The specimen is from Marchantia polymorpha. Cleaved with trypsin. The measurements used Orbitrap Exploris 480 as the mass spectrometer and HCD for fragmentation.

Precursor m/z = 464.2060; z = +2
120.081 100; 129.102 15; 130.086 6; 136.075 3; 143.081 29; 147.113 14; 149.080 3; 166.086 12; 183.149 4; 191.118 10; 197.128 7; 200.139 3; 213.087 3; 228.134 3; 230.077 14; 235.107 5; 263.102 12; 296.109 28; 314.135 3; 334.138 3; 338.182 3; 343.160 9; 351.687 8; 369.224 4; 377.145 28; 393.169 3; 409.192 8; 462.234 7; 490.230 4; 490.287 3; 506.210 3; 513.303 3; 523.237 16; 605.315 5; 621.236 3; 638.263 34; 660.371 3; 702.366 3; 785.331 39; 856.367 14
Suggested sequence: AAFDNLC(mmts)K (0.99)
Precursor error: -1.7 ppm
Matched intensity: 83%
Bond coverage: 7 of 7
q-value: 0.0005
Precursor neutral mass: 926.397 Da
Labelled peaks:
120.081 → imm F
129.102 → y1-H2O+
130.086 → y1-NH3+
143.081 → b2+
147.113 → y1+
200.139 → NL-CO internal
228.134 → NL internal
230.077 → DN internal
235.107 → FD-CO internal
263.102 → FD internal
296.109 → y2+
334.138 → AFD internal
343.160 → DNL internal
377.145 → FDN internal
393.169 → y6++
409.192 → y3+
490.230 → FDNL internal
506.210 → y4-NH3+
523.237 → y4+
621.236 → y5-NH3+
638.263 → y5+
785.331 → y6+
856.367 → y7+